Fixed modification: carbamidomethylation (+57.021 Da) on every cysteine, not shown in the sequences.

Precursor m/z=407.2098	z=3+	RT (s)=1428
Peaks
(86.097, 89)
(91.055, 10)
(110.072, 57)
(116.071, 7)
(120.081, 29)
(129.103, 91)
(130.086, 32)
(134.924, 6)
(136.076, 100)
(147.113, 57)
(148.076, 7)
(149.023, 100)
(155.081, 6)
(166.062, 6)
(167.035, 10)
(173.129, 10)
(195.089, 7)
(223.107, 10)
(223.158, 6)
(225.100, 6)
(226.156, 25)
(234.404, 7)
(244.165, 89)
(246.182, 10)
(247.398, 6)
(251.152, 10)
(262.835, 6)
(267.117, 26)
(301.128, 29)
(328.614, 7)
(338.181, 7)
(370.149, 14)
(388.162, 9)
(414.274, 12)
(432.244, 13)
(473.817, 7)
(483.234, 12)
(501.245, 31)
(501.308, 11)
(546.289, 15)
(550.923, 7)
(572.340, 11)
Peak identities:
- y1, 147.11
- y2, 244.17
- y4, 414.27
- y5, 501.31
- y5^2+, 251.15
- y6, 572.34
- b2, 301.13
- b3, 388.16
- b4, 501.25
- y1-H2O, 129.10
- y1-NH3, 130.09
- y2-H2O, 226.16
- b3-H2O, 370.15
- b4-H2O, 483.23
- HS internal, 225.10
- HSL internal, 338.18
- L/I immonium, 86.10
- H immonium, 110.07
- Y immonium, 136.08
Peptide candidates: {"YHSLM(ox)ASGLPK": 0.99}
Modified residues: oxidation on M5 | Calculated mass: 1218.6067 Da | Mass error: +0.7 ppm | Bond coverage: 8 of 10 | From protein: Anthranilate synthase component 2 (trpG, O25868) | Protein's organism: Helicobacter pylori

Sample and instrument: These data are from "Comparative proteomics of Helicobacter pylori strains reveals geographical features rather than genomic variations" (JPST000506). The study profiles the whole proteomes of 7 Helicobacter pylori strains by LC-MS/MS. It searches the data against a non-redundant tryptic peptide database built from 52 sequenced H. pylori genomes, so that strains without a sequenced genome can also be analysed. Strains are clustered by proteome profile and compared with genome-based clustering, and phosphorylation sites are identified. Experimental condition: organism: Helicobacter pylori. Protein cleavage by trypsin.